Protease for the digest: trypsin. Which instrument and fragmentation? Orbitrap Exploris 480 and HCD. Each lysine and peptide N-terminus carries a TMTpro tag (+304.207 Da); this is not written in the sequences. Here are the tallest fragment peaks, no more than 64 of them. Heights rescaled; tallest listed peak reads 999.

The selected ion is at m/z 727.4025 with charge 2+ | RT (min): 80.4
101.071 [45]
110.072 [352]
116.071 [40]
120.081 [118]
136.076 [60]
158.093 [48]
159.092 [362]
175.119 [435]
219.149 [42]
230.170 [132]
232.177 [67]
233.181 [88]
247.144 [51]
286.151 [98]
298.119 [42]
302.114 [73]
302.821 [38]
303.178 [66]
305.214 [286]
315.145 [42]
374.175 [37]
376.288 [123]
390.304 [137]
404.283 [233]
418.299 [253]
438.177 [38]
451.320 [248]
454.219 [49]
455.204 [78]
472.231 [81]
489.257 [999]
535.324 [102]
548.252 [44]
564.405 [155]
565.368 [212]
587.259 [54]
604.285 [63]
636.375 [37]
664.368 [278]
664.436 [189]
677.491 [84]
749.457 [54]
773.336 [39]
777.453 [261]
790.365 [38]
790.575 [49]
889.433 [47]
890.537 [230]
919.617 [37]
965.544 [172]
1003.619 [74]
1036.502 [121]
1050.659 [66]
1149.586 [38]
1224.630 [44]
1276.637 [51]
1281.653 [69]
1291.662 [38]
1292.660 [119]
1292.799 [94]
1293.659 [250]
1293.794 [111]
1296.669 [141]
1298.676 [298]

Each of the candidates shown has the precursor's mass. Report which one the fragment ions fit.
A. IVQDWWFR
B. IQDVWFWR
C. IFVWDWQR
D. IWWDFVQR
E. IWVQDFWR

C: IFVWDWQR.

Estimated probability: 0.99
Peak labels: 489.257 (y3), 175.119 (y1), 159.092 (W immonium), 305.214 (intact tag), 418.299 (b1), 565.368 (b2), 664.436 (b3), 965.544 (b5), 390.304 (a1), 1036.502 (y7), 120.081 (F immonium), 286.151 (y2-NH3), 472.231 (y3-NH3), 302.114 (internal WD), 303.178 (y2), 604.285 (y4), 587.259 (y4-NH3), 247.144 (internal FV), 158.093 (y1-NH3), 889.433 (y6), 101.071 (Q immonium), 548.252 (internal FVWD), 315.145 (internal WQ), 219.149 (internal FV-CO), 773.336 (y5-NH3), 790.365 (y5)
Likely interfering peptide: VMELLLK/2 at m/z 727.47, with 451.320 (y1), 535.324 (b2), 564.405 (y2), 664.368 (b3), 677.491 (y3), 777.453 (b4), 790.575 (y4), 890.537 (b5), 919.617 (y5), 1003.619 (b6), 1050.659 (y6)